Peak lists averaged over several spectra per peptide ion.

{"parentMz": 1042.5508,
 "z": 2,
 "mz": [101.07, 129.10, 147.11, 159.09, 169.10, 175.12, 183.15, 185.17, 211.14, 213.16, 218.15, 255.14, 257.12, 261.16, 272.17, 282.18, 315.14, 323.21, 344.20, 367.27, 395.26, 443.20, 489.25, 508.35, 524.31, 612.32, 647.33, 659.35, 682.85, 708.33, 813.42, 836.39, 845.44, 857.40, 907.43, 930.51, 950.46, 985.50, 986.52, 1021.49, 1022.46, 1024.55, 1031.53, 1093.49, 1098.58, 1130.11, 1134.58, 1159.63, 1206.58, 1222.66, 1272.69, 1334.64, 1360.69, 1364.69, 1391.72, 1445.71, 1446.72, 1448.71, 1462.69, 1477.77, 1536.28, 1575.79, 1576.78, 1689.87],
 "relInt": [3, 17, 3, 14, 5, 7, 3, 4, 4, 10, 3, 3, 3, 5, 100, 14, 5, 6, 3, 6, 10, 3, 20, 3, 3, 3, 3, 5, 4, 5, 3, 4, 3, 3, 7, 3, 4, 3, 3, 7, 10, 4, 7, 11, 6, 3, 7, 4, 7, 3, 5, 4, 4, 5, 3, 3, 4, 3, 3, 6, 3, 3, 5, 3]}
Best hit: IPALIESGELESAVGLPM[Oxidation]NK
Chance of being right: 90%
Modifications: oxidation on M18
Intensity explained: 16%
Bond coverage: 7 of 19
Annotated peaks: y1-H2O (129.10), y1 (147.11), a2 (183.15), b2 (211.14), y2 (261.16), b3 (282.18), a4 (367.27), b4 (395.26), b5 (508.35), y13 (1360.69)

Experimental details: Organism of origin: Escherichia coli. For these spectra the fragmentation method was HCD.